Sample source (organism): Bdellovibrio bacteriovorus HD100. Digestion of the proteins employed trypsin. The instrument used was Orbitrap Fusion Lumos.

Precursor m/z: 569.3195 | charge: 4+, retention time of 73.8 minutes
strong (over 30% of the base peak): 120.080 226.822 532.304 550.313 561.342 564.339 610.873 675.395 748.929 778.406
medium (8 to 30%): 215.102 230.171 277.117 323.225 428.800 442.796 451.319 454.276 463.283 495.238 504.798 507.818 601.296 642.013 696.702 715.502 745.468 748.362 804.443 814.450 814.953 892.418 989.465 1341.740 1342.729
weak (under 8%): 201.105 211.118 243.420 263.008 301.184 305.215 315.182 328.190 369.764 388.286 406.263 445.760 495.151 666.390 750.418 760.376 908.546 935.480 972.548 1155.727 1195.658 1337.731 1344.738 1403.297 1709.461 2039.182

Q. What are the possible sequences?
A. (tmtpro)-TGSPMFEVLTHYRK(tmtpro)
Estimated confidence: confident

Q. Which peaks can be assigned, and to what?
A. b3 (550.313) | y9(2+) (748.929) | b5 (778.406) | y8(2+) (675.395) | b3-18 (532.304) | Imm-F (120.080) | y7(2+) (610.873) | y6(2+) (561.342) | y1 (451.319) | y5(2+) (504.798) | b2 (463.283) | y10(2+) 13C (814.953) | y4(2+) (454.276) | internal FE (277.117) | y10(2+) (814.450) | tag ion (305.215) | b1 (406.263) | y4-17(2+) (445.760) | y8-18(2+) (666.390)